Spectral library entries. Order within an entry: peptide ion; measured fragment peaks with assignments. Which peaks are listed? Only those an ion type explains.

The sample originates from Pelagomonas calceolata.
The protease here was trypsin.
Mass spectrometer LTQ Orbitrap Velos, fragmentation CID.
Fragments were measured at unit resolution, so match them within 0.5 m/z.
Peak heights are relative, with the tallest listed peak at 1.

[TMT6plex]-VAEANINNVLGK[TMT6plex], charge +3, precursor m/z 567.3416
578.02 | 1.00 (b9^2+)
433.33 | 0.32 (y2)
528.30 | 0.31 (b8^2+)
634.57 | 0.31 (b10^2+)
376.28 | 0.08 (y1)
714.43 | 0.06 (b5)
827.51 | 0.06 (b6)
546.41 | 0.05 (y3)
434.34 | 0.04 (y2 13C)
414.28 | 0.03 (b6^2+)
663.01 | 0.03 (b11^2+)
645.54 | 0.03 (y4)
600.56 | 0.03 (b4)
941.57 | 0.02 (b7)
828.53 | 0.01 (b6 13C)
1055.64 | 0.01 (b8)
715.49 | 0.01 (b5 13C)
400.27 | 0.01 (b2)
How sure: 0.99

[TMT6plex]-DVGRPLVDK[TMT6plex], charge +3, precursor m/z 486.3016
541.61 | 1.00 (b8^2+)
557.11 | 0.92 (y8^2+)
376.33 | 0.86 (y1)
329.24 | 0.56 (b4^2+)
590.43 | 0.42 (y3)
800.62 | 0.30 (y5)
640.45 | 0.30 (b4-NH3)
345.26 | 0.29 (b1)
501.42 | 0.20 (b3)
491.38 | 0.19 (y2)
444.40 | 0.18 (b2)
703.51 | 0.18 (y4)
377.38 | 0.17 (y1 13C)
591.42 | 0.16 (y3 13C)
801.61 | 0.12 (y5 13C)
704.53 | 0.09 (y4 13C)
492.38 | 0.07 (y2 13C)
How sure: 0.99